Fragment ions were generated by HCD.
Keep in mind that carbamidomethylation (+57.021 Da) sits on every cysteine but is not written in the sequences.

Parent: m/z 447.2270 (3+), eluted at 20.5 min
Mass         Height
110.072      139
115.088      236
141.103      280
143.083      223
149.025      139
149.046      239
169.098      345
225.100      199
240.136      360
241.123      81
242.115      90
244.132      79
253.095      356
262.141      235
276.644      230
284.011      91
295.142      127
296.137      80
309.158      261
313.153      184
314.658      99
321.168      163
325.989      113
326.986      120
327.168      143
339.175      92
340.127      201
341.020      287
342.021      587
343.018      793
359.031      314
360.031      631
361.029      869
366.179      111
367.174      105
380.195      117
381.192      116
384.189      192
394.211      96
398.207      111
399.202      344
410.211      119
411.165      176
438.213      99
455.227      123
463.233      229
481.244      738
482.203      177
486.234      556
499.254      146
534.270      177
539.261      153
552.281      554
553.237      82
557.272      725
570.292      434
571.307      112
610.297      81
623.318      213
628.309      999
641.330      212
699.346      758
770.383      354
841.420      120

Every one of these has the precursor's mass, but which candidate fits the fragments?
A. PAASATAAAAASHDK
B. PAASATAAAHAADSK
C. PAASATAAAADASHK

Result: A, PAASATAAAAASHDK. A count of matched b and y ions gives 16 for A, 12 for B and 13 for C.

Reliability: 0.99
Peak identities:
immonium H	110.07
internal-AA-CO	115.09
a2	141.10
internal-AA	143.08
b2	169.10
internal-SH	225.10
b3	240.14
y2-H2O	244.13
internal-HD	253.10
y2	262.14
internal-ASH	296.14
b4-H2O	309.16
y6^2	314.66
b4	327.17
internal-SHD	340.13
internal-AASH	367.17
b5-H2O	380.20
y3-H2O	381.19
b5	398.21
y3	399.20
internal-ASHD	411.17
b6-H2O	481.24
y4	486.23
b6	499.25
y5-H2O	539.26
b7-H2O	552.28
y5	557.27
b7	570.29
y6-H2O	610.30
b8-H2O	623.32
y6	628.31
b8	641.33
y7	699.35
y8	770.38
y9	841.42